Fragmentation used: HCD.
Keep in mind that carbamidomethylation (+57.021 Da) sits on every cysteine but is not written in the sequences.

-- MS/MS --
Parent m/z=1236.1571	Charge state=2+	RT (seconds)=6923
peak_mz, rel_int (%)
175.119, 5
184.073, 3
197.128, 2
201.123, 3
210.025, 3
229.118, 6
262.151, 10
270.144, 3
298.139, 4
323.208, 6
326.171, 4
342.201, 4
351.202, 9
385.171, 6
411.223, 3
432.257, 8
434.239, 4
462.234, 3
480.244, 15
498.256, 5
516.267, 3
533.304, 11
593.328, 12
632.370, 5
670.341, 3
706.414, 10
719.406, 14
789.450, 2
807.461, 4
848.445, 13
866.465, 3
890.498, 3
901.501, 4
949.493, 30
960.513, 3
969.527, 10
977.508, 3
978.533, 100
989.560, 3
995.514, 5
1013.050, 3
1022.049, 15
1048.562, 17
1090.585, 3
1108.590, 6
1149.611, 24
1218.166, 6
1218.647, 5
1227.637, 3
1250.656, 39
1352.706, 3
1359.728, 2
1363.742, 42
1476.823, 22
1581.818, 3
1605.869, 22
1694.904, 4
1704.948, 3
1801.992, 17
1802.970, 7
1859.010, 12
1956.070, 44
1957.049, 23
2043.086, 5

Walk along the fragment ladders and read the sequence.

Precursor record: m/z 1236.1571 | charge 2+ | neutral mass 2470.300 Da.

The y series goes from the C-terminus, and its starting value is water plus a proton (19.018):
y1 175.119: +156.101 = R
y2 262.151: +87.032 = S
y4 432.257: +170.106 = a gap (could be A + V, or G + L/I, in either order)
y5 533.304: +101.047 = T
y6 632.370: +99.066 = V
y7 719.406: +87.036 = S
y8 848.445: +129.039 = E
y9 949.493: +101.048 = T
y10 1048.562: +99.069 = V
y11 1149.611: +101.049 = T
y12 1250.656: +101.045 = T
y13 1363.742: +113.086 = L/I
y14 1476.823: +113.081 = L/I
y15 1605.869: +129.046 = E
y16 1704.948: +99.079 = V
y17 1801.992: +97.044 = P
y18 1859.010: +57.018 = G
y19 1956.070: +97.060 = P
y20 2043.086: +87.016 = S
Delta mass, final y ion to intact peptide (MH+): 428.22 = a gap, left open

b ladder from the N-terminus, baseline proton = 1.007:
b2 229.118: +228.111 = a gap (could be D + L/I, or E + V, or M + P, in either order)
b3 342.201: +113.083 = L/I
b5 516.267: +174.066 = maybe S + S
b7 670.341: +154.074 = a gap (could be G + P, in either order)
b9 866.465: +196.124 = a gap (could be P + V, in either order)
b10 995.514: +129.049 = E
b11 1108.590: +113.076 = L/I

The complement of y 2043.086 lies 87.03 from b 342.201: S

So far the sequence reads <228.111>LSSPGPVELLTTVTESVT<170.106>SR, with masses in place of the unread parts. Leu and Ile weigh the same, so both are written L.

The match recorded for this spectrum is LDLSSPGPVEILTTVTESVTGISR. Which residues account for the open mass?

- LD: calculated 228.111, observed 228.111
- GI: calculated 170.106, observed 170.106
Its calculated mass is 2470.317 Da, and the precursor gives 2470.300.

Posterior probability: 0.90
Marked peaks: 175.12 [y1], 197.13 [internal PV], 201.12 [a2], 229.12 [b2], 262.15 [y2], 326.17 [internal PVE], 342.20 [b3], 351.20 [internal PGPV], 411.22 [b4-18], 432.26 [y4], 480.24 [internal PGPVE], 498.26 [b5-18], 516.27 [b5], 533.30 [y5], 593.33 [internal PGPVEI], 632.37 [y6], 670.34 [b7], 719.41 [y7], 848.45 [y8], 866.47 [b9], 901.50 [y17(2+)], 949.49 [y9], 969.53 [y19-18(2+)], 978.53 [y19(2+)], 995.51 [b10], 1013.05 [y20-18(2+)], 1022.05 [y20(2+)], 1048.56 [y10], 1090.59 [b11-18], 1108.59 [b11], 1149.61 [y11], 1227.64 [precursor-17(2+)], 1250.66 [y12], 1363.74 [y13], 1476.82 [y14], 1605.87 [y15], 1704.95 [y16], 1801.99 [y17], 1859.01 [y18], 1956.07 [y19], 2043.09 [y20]